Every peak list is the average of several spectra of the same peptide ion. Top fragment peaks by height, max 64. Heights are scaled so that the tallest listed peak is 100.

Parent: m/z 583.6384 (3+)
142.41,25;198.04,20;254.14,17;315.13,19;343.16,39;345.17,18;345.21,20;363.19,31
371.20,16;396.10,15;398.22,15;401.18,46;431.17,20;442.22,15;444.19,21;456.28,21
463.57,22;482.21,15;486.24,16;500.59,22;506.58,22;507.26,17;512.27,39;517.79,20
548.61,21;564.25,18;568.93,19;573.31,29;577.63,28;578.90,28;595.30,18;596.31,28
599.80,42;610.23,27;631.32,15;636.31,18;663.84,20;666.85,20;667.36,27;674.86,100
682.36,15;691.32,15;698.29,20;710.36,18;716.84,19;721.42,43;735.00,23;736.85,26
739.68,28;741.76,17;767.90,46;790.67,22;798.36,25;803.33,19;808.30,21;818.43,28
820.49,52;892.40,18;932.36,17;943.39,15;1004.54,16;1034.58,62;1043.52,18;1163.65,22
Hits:
- DVWWQDVVTKFPTK [good]
Mods: none
Formula: C84H121N19O22
Calculated monoisotopic mass: 1747.8934 Da
Explained intensity: 35%
Identified fragments: int QDV (343.16) | y3 (345.21) | b3 (401.18) | int QDVV (442.22) | y12^3+ (512.27) | y9^2+ (517.79) | y10-17^2+ (573.31) | prec-18^3+ (577.63) | y11^2+ (674.86) | b5-17 (698.29) | y6 (721.42) | y12^2+ (767.90) | y7 (820.49) | y9 (1034.58)

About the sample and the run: Source species: Zea mays. Fragmentation | CID.